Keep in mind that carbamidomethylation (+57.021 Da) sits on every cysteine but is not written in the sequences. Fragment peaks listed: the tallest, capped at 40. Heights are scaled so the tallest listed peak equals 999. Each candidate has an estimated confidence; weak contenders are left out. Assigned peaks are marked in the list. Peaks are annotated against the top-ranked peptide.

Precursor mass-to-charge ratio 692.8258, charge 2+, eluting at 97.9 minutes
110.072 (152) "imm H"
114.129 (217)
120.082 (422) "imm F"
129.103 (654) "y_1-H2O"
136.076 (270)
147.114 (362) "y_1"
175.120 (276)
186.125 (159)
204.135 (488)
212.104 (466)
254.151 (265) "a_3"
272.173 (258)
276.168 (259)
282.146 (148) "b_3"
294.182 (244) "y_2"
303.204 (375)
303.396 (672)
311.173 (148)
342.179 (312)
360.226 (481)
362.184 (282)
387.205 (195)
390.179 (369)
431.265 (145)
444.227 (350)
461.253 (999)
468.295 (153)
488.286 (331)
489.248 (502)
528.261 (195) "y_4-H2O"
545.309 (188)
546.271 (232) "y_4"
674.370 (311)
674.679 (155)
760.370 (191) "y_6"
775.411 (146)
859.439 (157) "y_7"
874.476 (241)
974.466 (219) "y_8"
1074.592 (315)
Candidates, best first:
#1 [-17.0265]-QGIEDVDVHDFK [very high]
PTMs: cyclisation to pyroglutamate on the N-terminus; Molecular formula: C61H89N15O22; Calculated monoisotopic mass: 1383.6307 Da; Intensity explained: 26%; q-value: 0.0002; Species: Drosophila melanogaster; Observed mass: 1383.637 Da; Residues the ladder does not order: Q1-I3, D7-V8, H9-D10

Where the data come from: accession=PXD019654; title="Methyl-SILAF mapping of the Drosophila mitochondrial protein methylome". Sample source (organism): Drosophila melanogaster. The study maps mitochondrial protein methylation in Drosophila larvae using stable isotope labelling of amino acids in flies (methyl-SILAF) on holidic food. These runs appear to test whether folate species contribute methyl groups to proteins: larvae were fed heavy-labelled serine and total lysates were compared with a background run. The peptides result from digestion with trypsin. For these spectra the fragmentation method was HCD.